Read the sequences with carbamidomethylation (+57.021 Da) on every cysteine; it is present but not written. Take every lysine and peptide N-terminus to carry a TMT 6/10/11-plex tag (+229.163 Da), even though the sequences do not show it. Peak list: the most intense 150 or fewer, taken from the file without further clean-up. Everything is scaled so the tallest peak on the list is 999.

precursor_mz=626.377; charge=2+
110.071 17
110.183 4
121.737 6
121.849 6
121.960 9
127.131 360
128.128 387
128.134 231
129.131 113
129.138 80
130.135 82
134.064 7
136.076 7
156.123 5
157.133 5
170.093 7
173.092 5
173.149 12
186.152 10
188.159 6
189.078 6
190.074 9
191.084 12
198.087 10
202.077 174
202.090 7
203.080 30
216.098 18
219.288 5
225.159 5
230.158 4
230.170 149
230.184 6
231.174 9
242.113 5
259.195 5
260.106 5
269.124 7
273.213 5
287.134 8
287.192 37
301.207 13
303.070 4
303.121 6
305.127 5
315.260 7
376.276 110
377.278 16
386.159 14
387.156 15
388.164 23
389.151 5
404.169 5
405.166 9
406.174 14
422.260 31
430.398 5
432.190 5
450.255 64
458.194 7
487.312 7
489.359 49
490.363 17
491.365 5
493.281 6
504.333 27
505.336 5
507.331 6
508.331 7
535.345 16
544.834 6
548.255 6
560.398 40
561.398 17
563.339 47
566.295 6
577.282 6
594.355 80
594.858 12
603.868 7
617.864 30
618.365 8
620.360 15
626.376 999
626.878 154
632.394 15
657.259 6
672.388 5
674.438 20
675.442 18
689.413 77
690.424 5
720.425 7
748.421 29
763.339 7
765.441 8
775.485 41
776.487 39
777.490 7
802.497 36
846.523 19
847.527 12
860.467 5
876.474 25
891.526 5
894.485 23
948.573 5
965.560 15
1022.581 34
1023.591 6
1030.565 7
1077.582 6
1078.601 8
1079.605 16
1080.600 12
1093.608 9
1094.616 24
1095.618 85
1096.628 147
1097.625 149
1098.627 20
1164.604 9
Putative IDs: {"GYIGQQK": "99%"}
Calculated monoisotopic mass: 1250.7389 Da
Bond coverage: 6 of 6
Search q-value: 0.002
Measured neutral mass: 1250.739 Da
Stretches of unproven order: none
Peak identities: 626.376: parent(2+), 128.128: reporter, 127.131: reporter, 128.134: reporter, 626.878: parent(2+) M+1, 230.170: intact tag, 129.131: reporter, 376.276: y1, 130.135: reporter, 129.138: reporter, 689.413: y4, 450.255: b2, 563.339: b3, 287.192: b1, 802.497: y5, 422.260: a2, 617.864: parent-NH3(2+), 748.421: b5, 504.333: y2, 876.474: b6, 377.278: y1 M+1, 535.345: a3, 620.360: b4, 632.394: y3, 965.560: y6, 231.174: intact tag M+1, 618.365: parent-NH3(2+) M+1, 136.076: Imm-Y, 720.425: a5, 487.312: y2-NH3, 259.195: a1, 505.336: y2 M+1, 672.388: y4-NH3

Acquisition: The sample is from Chryseobacterium sp. P567. The sample: strain: WX1; material: cells; time: 24 h; medium: doxycycline degradation medium. Protein digestion was performed with trypsin. Peptides were fragmented with HCD and the spectra were recorded on Orbitrap Exploris 480.